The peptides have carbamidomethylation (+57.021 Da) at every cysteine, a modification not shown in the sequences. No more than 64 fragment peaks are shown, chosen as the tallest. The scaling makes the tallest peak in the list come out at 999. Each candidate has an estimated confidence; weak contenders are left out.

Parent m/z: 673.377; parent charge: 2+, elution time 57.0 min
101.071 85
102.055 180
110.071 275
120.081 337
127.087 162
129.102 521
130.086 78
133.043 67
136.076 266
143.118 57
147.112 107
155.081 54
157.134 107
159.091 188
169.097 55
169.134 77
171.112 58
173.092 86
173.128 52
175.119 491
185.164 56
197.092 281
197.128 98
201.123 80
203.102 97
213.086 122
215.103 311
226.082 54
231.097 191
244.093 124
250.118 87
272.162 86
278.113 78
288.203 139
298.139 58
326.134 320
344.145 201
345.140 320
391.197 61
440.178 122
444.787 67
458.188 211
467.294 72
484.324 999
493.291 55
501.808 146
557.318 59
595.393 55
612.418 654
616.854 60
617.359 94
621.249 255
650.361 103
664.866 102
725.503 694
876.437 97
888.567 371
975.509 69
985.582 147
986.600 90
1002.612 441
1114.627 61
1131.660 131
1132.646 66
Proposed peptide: (+42.01)-ATENYIKPVLR
Conf.: 0.99
Modifications: acetylation on the N-terminus
Molecular formula: C61H100N16O18
Calculated monoisotopic mass: 1344.7402 Da
Matched intensity: 72%
Bonds covered: 9 of 10
Source protein: Septin (DPMN_013762, A0A9D4N610)
Protein positions: 2-12
Taxon: Dreissena polymorpha
Order taken from the database: P8-V9
Identified fragments: 175.12 = y1, 288.20 = y2, 484.32 = y4, 612.42 = y5, 725.50 = y6, 888.57 = y7, 444.79 = y7 2+, 1002.61 = y8, 501.81 = y8 2+, 1131.66 = y9, 616.85 = y10 2+, 215.10 = b2, 344.15 = b3, 458.19 = b4, 621.25 = b5, 467.29 = y4-NH3, 595.39 = y5-NH3, 985.58 = y8-NH3, 493.29 = y8-NH3 2+, 1114.63 = y9-NH3, 197.09 = b2-H2O, 326.13 = b3-H2O, 440.18 = b4-H2O, 664.87 = parent-NH3 2+, 169.13 = internal PV-CO, 197.13 = internal PV, 203.10 = internal TE-CO, 213.09 = internal TE-H2O, 226.08 = internal EN-H2O, 231.10 = internal TE, 244.09 = internal EN, 250.12 = internal NY-CO, 278.11 = internal NY, 345.14 = internal TEN, 391.20 = internal NYI, 102.06 = E immonium, 136.08 = Y immonium

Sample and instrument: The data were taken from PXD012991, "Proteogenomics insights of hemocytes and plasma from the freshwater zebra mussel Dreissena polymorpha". The sample originates from Dreissena polymorpha. Digestion enzyme: trypsin. Mass spectrometer used: Q Exactive.